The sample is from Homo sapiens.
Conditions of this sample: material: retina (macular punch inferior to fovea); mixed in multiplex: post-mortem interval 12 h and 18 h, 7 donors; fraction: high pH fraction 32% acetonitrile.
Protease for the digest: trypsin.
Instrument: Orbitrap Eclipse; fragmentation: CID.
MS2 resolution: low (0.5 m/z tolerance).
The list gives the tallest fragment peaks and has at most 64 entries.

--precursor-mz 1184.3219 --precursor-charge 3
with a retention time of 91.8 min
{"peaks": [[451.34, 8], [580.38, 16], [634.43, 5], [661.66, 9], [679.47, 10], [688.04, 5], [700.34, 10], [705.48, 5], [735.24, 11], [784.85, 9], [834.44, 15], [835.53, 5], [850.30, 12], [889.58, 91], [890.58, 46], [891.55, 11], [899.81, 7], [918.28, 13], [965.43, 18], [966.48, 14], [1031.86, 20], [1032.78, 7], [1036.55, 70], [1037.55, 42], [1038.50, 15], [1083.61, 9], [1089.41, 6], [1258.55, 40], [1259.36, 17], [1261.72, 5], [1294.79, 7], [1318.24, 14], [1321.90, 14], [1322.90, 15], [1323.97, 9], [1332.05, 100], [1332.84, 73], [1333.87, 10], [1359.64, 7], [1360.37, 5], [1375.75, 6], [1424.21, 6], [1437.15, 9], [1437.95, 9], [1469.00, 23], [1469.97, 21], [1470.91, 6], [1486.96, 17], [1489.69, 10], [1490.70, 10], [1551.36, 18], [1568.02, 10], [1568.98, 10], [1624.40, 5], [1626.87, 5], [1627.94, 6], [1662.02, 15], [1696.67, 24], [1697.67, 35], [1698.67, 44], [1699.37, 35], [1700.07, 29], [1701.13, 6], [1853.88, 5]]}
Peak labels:
m/z 451.34: y1
m/z 580.38: y2
m/z 679.47: y3
m/z 889.58: y5
m/z 1321.90: y6
m/z 661.66: y6^2
m/z 1469.00: y7
m/z 735.24: y7^2
m/z 1568.02: y8
m/z 784.85: y8^2
m/z 850.30: y9^2
m/z 899.81: y10^2
m/z 1031.86: y12^2
m/z 1089.41: y13^2
m/z 1258.55: y16^2
m/z 1424.21: y19^2
m/z 634.43: b4
m/z 705.48: b5
m/z 834.44: b6
m/z 965.43: b7
m/z 1036.55: b8
m/z 1261.72: b10
m/z 1489.69: b12
m/z 1332.05: b19^2
m/z 1437.15: b21^2
m/z 1322.90: b19-18^2
m/z 835.53: b6 isotope
m/z 890.58: y5 isotope
m/z 966.48: b7 isotope
m/z 1037.55: b8 isotope
m/z 1469.97: y7 isotope
m/z 1490.70: b12 isotope
m/z 1568.98: y8 isotope
Match: [+304.2071]-GGTNAEMAPQIDYTVMVFK[+304.2071]PIVEK[+304.2071], near certain
Elemental formula: C142[13C]21H263N31[15N]6O45S2
Calculated mass: 3549.9397 Da
Intensity explained: 59%
Cleavages seen: 17 of 23
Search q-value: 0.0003
Protein: RNA 3'-terminal phosphate cyclase (RTCA, O00442)
Position in protein: 123-146
Protein's organism: Homo sapiens
Precursor neutral mass: 3549.944 Da
Order not fixed by the main ion series: G1-N4, P9-Q10, Y13-T14, P20-I21